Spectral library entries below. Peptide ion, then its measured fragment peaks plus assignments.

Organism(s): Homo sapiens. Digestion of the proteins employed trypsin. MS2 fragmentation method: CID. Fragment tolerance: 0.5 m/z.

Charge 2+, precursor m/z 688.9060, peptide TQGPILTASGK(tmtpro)
230.10 3 b2
351.17 4
379.12 4
381.19 4
451.31 16 y1
464.27 3
479.24 4 b5-H2O
480.24 4
482.25 3
492.24 4
497.25 6 b5
508.33 45 y2
509.27 6 y2 M+1
535.26 5
545.84 12 y8(2+)
553.30 4
565.31 9 y9-H2O(2+)
574.39 57 y9(2+)
575.28 9
582.38 5 a6
592.33 22 b6-H2O
593.29 9
594.34 4
595.36 68 y3
595.93 3
596.37 8
610.32 22 b6
611.39 4 b6 M+1
622.34 4
648.37 7 y4-H2O
656.82 31
657.37 16
658.28 5
662.30 6
666.39 50 y4
667.43 11 y4 M+1
668.17 3
670.83 5
671.40 9
675.33 5
676.31 5
679.85 29 precursor-H2O(2+)
680.45 15
711.34 9 b7
746.40 4
747.35 3
749.44 4 y5-H2O
764.39 17 b8-H2O
765.38 5
767.45 100 y5
768.38 18 y5 M+1
782.48 12 b8
833.38 6
851.41 7 b9-H2O
869.55 8 b9
870.47 3 b9 M+1
880.53 26 y6
881.42 8 y6 M+1
926.46 3 b10
1090.72 4 y8
1147.66 15 y9
1148.62 3 y9 M+1
1221.59 5
1222.63 4
Conf.: very high

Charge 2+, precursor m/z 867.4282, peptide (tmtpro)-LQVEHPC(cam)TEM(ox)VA
376.21 3
418.29 7 b1
546.33 5 b2
584.75 4
626.29 3
635.21 7
645.39 8 b3
690.80 4
691.30 2
699.86 22 b9(2+)
700.44 6
734.28 12
735.28 2
741.42 17
741.90 4
752.34 3
759.32 10
764.28 5
773.35 40 b10(2+)
773.82 16
774.47 26 b4
775.42 5 b4 M+1
790.82 16
791.38 10
805.34 3 y7-H2O
808.88 14
809.34 4
812.90 2
813.82 6
814.34 3
822.36 3
822.86 62 b11(2+)
823.38 77 y7
824.32 12 y7 M+1
826.37 4
826.87 3
831.80 4
835.42 100
836.03 34
839.44 2
845.80 4
846.30 2
849.41 7
849.75 2
850.45 5
858.38 10 precursor-H2O(2+)
858.85 8
883.51 12 a5
910.48 2
911.52 66 b5
912.48 18 b5 M+1
942.36 2 y8-H2O
960.35 6 y8
1168.56 3 b7
1188.50 3 y10
1300.79 3
1398.67 2 b9
1572.77 3
1573.70 4
1575.81 3
1576.71 3
1577.77 5
1578.79 6
1579.72 4
Conf.: very high

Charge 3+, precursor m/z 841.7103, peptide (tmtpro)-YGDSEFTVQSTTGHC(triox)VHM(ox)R
322.16 15 y2
395.24 37
451.26 11
452.24 15 y7(2+)
459.21 63 y3
460.21 8 y3 M+1
502.67 9
543.78 13
544.25 9
552.67 8
553.21 12 y9(2+)
593.26 12
596.71 12 y10(2+)
612.32 9 a3
640.32 29 b3
652.09 12
709.43 36 y5 or b4-H2O
710.34 14
808.32 9
808.69 11
811.98 10
814.30 12
814.68 9
820.31 95
820.74 100
821.38 17
823.47 32
824.49 13
829.53 18
830.06 20
832.85 9
856.41 33 b5
857.36 9 b5 M+1
893.90 13
903.35 13 y7
907.91 21 b14(2+)
908.36 18
929.40 12
929.90 8
933.36 9
942.40 22 y16(2+)
942.90 10
983.34 13 b15(2+)
991.92 47
992.44 26
993.06 11
1003.43 22 b6
1004.41 19 y8
1086.51 16 b7-H2O
1087.42 9 b7-H2O M+1
1101.45 28 b17(2+)
1101.92 20
1104.48 13 b7
1105.44 14 y9
1175.01 20 b18(2+)
1175.50 21
1184.44 9
1185.56 16 b8-H2O
1192.47 13 y10
1203.58 26 b8
1204.56 12 b8 M+1
1303.47 8 y11-NH3
1331.64 24 b9
1332.66 9 b9 M+1
Conf.: high